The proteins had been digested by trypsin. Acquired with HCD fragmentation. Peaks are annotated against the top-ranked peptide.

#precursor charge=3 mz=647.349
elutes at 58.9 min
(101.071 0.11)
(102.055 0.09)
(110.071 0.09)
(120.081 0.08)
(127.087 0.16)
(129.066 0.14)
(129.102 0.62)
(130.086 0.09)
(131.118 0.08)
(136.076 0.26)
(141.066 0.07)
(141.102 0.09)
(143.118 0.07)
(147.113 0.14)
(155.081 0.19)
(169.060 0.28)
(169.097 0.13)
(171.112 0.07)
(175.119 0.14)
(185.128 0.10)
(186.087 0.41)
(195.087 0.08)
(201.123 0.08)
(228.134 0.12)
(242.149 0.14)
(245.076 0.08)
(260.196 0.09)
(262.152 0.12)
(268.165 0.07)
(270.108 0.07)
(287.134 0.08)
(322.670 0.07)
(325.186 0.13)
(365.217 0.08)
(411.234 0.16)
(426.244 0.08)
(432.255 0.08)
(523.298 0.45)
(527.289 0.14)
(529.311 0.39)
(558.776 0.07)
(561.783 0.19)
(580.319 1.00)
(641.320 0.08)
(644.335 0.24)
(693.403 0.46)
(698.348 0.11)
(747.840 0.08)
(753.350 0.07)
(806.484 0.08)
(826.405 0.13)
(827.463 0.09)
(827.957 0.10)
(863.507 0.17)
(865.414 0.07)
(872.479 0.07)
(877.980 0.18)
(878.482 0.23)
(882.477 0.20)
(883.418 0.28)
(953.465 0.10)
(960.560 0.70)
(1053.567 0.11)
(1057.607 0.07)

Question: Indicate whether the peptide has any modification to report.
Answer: No, there is none to report.

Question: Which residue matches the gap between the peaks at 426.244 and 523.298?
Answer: The gap is 97.054, which matches proline (P), residue mass 97.053.

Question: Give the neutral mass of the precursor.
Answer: First m/z − 1.00728, then × 3: 1939.025 Da.

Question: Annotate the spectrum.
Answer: 101.071 is Q immonium, 102.055 is E immonium, 127.087 is internal GP-CO, 129.066 is internal AG, 141.102 is internal PA-CO, 143.118 is internal GL-CO, 155.081 is internal GP, 169.060 is b2-NH3+, 169.097 is internal PA, 171.112 is internal GL, 175.119 is y1+, 186.087 is b2+, 262.152 is y5++, 268.165 is internal PGL, 270.108 is b3-NH3+, 287.134 is b3+, 365.217 is internal PPGL, 426.244 is y4+, 432.255 is y9++, 523.298 is y5+, 529.311 is y11++, 558.776 is b13-H2O++, 580.319 is y6+, 693.403 is y7+, 806.484 is y8+, 826.405 is b9+, 827.463 is y18++, 827.957 is y18++ isotope, 863.507 is y9+, 865.414 is b10-H2O+, 877.980 is y19++, 878.482 is y19++ isotope, 883.418 is b10+, 960.560 is y10+, 1057.607 is y11+

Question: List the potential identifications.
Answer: GQTGEKGPAGPPGLLGPPGPR
Confidence: almost certain
Alternative assignments: none in contention